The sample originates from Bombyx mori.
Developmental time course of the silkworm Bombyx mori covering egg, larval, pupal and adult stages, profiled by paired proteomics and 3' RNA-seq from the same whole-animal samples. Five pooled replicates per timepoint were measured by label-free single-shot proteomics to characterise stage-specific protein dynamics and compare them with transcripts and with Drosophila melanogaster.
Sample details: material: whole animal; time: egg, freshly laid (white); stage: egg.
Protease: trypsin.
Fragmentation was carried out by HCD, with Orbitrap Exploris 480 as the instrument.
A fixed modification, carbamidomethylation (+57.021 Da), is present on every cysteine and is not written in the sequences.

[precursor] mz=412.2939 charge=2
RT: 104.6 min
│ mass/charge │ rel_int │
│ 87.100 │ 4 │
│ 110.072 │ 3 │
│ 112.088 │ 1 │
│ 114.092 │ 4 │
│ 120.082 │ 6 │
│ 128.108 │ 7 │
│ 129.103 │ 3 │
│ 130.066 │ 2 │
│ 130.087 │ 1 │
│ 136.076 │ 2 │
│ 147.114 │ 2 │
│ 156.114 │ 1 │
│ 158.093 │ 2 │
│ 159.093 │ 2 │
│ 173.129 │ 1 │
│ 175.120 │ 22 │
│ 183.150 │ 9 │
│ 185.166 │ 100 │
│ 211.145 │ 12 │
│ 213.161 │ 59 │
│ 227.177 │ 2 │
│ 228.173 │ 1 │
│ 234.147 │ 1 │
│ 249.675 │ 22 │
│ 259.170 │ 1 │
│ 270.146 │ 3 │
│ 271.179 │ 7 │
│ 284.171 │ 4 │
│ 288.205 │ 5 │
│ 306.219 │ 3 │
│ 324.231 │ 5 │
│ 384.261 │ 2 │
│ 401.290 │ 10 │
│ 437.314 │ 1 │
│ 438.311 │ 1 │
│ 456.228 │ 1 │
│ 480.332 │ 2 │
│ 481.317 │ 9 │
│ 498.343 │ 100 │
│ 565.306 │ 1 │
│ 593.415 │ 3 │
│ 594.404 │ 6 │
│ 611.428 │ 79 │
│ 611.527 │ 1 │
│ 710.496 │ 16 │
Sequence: LVLPLLR (confident, 99%)
Mods: none; Elemental formula: C40H74N10O8; Theoretical neutral mass: 822.5691 Da; Precursor mass error: +5.0 ppm; Protein: Nodal modulator 1 (A0A8R2LWA9); Neutral mass: 822.573 Da
Peak annotations: imm. R-NH3 112.09 | y1-NH3 158.09 | y1 175.12 | internal LP-CO 183.15 | a2 185.17 | internal LP 211.15 | b2 213.16 | internal LL 227.18 | y4++ 249.68 | y2-NH3 271.18 | y2 288.21 | y5++ 306.22 | internal LPL 324.23 | y3-NH3 384.26 | y3 401.29 | internal LPLL 437.31 | y4-H2O 480.33 | y4-NH3 481.32 | y4 498.34 | y5-NH3 594.40 | y5 611.43 | y6 710.50